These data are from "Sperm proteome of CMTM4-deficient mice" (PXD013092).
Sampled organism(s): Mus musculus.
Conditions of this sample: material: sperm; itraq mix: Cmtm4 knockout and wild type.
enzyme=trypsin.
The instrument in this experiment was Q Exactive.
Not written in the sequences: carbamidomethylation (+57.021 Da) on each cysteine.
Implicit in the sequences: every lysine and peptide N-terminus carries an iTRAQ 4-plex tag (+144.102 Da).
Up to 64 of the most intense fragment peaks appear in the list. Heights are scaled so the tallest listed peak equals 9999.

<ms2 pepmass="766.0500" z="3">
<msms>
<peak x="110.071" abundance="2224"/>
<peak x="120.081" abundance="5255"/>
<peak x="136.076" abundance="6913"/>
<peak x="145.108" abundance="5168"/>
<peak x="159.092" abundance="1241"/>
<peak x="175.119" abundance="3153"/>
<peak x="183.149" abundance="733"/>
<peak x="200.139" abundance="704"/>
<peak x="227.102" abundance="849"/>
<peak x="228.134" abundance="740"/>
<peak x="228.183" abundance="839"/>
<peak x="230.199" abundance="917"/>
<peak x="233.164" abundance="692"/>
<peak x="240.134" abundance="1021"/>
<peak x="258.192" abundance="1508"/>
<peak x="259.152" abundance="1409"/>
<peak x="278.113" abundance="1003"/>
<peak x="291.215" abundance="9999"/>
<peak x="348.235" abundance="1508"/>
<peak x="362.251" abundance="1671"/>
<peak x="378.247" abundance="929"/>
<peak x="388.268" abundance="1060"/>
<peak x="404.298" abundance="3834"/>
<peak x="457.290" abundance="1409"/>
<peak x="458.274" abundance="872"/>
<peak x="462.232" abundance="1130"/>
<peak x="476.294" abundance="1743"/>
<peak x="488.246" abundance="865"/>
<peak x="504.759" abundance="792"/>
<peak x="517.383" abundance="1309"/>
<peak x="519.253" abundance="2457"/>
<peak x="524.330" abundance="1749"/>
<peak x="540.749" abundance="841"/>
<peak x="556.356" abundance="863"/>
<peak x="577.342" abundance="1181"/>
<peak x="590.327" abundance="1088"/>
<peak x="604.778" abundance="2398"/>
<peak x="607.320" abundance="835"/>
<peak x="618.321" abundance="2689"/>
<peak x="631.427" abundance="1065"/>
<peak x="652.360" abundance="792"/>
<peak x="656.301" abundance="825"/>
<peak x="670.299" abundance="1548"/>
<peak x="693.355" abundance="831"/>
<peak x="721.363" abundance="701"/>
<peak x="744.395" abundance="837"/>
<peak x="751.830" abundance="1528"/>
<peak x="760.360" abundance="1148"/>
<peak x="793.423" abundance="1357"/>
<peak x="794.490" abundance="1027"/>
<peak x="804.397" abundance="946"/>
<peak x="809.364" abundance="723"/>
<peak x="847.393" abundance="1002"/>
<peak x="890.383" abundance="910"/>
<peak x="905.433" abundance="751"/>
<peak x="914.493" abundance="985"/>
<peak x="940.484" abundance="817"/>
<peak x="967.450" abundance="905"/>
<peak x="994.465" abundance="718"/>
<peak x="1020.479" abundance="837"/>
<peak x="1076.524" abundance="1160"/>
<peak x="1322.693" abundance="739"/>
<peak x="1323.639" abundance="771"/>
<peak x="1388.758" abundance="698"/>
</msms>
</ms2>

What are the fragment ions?
120.081 is F immonium | 136.076 is Y immonium | 145.108 is whole tag | 200.139 is internal NL-CO | 228.134 is internal NL | 230.199 is a(1) | 258.192 is b(1) | 278.113 is internal YN | 291.215 is y(1) | 404.298 is y(2) | 517.383 is y(3) | 540.749 is b(7)(2+) | 604.778 is b(8)(2+) | 631.427 is y(4) | 670.299 is b(9)(2+) | 744.395 is y(10)(2+) | 751.830 is b(10)(2+) | 794.490 is y(5) | 809.364 is b(5) | 890.383 is b(12)(2+) | 994.465 is b(14)-H2O(2+)

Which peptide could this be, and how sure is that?
LFECDRDQMYYNLLK
Confidence: confident
Other candidates: nothing close

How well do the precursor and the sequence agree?
Calculated m/z 766.0497 implies an error of +0.4 ppm.

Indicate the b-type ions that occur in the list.
b1, b5, b7, b8, b9, b10 and b12.

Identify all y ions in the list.
y1, y2, y3, y4, y5 and y10.